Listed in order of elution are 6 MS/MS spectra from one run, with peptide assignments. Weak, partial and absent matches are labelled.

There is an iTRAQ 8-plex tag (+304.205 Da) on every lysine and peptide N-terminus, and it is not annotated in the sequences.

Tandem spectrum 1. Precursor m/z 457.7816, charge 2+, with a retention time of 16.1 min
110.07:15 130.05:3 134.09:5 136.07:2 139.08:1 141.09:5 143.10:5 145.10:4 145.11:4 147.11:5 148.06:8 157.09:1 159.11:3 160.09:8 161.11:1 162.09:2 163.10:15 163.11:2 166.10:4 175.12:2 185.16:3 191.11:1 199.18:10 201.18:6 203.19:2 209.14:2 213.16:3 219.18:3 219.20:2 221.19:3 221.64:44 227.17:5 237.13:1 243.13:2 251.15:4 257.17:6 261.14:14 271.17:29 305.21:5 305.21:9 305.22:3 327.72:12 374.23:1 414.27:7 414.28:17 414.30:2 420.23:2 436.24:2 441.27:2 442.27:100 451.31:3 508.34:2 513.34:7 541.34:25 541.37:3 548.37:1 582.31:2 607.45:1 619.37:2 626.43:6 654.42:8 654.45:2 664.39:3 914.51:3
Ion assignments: none
Peptide call: none found
Precursor neutral mass: 913.549 Da

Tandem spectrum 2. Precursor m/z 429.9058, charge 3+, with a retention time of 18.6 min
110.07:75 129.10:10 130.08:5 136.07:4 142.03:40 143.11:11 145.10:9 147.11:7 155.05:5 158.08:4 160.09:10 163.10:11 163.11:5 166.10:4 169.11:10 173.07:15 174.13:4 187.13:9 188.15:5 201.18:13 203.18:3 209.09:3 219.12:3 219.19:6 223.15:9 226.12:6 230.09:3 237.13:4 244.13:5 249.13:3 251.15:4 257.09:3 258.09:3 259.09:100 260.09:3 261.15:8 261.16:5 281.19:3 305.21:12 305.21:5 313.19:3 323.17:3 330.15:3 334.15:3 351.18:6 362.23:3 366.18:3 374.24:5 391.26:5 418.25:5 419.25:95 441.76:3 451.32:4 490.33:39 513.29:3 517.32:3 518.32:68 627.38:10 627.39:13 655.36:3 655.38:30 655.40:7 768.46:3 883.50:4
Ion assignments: none
Peptide call: unassigned
Precursor neutral mass: 1286.696 Da

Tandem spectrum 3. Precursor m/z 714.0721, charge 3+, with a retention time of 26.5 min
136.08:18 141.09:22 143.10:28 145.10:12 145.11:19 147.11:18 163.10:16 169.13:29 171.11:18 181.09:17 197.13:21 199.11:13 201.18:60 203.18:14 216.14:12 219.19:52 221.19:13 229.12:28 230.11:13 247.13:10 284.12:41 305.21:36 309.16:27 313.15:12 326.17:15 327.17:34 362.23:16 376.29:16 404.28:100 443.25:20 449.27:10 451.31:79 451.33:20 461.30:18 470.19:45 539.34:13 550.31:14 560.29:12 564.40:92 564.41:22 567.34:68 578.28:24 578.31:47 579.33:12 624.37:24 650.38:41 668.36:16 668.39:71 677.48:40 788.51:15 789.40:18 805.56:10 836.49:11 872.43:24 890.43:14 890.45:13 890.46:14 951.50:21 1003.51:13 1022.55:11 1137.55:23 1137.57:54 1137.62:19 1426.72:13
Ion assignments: y2 +EV (247.13); y4 +PV (443.25); b1 +G (362.23); b2 +S (449.27); b3 +E (578.31); b5 +PN (789.40); b6 +T (890.45); y2-H2O (229.12); imm Y (136.08)
Peptide call: GSEPNTLVYKPVEV
Probability: 90%
Close rivals: n/a
PTMs: only the fixed ones; Bond coverage: 7 of 13; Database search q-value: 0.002; Protein's organism: Thermococcus eurythermalis; Precursor neutral mass: 2139.194 Da

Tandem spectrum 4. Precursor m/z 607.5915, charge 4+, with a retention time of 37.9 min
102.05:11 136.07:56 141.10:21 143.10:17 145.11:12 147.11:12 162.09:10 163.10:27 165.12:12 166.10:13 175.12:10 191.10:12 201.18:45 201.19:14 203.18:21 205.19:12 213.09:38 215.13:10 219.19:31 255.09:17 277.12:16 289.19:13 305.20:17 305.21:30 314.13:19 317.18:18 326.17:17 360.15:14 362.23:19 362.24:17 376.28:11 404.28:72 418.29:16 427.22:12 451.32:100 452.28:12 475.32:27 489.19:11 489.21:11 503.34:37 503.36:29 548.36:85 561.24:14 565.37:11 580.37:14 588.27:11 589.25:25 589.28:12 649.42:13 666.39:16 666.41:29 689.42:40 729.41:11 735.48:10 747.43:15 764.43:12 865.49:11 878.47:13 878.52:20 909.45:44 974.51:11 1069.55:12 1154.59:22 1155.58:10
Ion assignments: y1 +K (451.32); y2 +P (548.36); y3 +T (649.42); b1 +V (404.28); b2 +V (503.34); b3 +Y (666.41); b5 +PD (878.47); b7 +FE (1154.59); a1 (376.28); TPD internal (314.13); PDL internal (326.17); PDF internal (360.15); TPDL internal (427.22); imm Y (136.07)
Peptide call: VVYPDFEVVTPDLTPK
Probability: 85%
Close rivals: n/a
PTMs: only the fixed ones; Bond coverage: 8 of 15; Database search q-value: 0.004; Protein's organism: Thermococcus eurythermalis; Precursor neutral mass: 2426.337 Da

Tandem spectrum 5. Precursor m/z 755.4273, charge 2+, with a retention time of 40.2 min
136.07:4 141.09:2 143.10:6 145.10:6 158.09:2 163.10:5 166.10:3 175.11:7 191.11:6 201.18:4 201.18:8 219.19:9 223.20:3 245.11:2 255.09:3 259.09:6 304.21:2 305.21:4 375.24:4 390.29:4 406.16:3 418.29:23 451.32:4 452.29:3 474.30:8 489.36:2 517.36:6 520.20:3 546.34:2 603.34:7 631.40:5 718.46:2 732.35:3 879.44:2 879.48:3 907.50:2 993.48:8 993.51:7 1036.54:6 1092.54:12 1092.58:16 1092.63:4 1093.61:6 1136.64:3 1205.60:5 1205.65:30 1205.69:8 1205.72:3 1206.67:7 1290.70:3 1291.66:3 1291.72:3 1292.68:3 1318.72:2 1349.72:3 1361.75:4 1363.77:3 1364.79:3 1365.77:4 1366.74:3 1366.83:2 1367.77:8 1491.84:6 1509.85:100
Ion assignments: y4 (474.30); y5 +E (603.34); y8 +NFE (993.51); y9 +V (1092.58); b2 +LV (517.36); b3 +N (631.40); b9-NH3 (1318.72); a2 (489.36); precursor (1509.85)
Peptide call: LVNFEEVLSR
Probability: 75%
Close rivals: n/a
Precursor neutral mass: 1508.840 Da

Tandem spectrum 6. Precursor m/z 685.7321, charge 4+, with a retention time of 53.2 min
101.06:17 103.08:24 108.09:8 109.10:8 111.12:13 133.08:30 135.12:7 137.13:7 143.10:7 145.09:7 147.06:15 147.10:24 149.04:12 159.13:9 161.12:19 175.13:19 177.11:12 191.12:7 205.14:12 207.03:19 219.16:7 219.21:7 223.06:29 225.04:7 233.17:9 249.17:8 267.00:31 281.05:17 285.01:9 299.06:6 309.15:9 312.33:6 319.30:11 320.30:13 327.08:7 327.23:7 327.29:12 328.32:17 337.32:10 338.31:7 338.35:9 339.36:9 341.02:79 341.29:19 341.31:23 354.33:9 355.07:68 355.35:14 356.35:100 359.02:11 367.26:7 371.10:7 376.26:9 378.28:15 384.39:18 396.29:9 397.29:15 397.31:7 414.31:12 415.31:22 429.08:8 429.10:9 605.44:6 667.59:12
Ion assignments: none
Peptide call: no reliable match
Precursor neutral mass: 2738.899 Da

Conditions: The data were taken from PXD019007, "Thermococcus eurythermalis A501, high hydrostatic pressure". organism=Thermococcus eurythermalis. Quantitative proteomics of the hyperthermophilic, piezophilic archaeon Thermococcus eurythermalis A501 under extreme stresses, here high hydrostatic pressure. Cells grown at 40 MPa (at 85°C and 95°C) were compared with the optimal condition (85°C, pH 7, 2.3% NaCl, 10 MPa), using quadruplicate cultures and 8-plex iTRAQ labelling. Cells lysed in urea/thiourea/CHAPS, reduced, alkylated, acetone precipitated, trypsin digested, 8-plex iTRAQ labelled, pooled, SCX fractionated into 20 fractions; nano-LC C18 35 min gradient, TripleTOF 5600 IDA. Proteins were proteolysed with trypsin. The instrument in this experiment was TripleTOF 5600.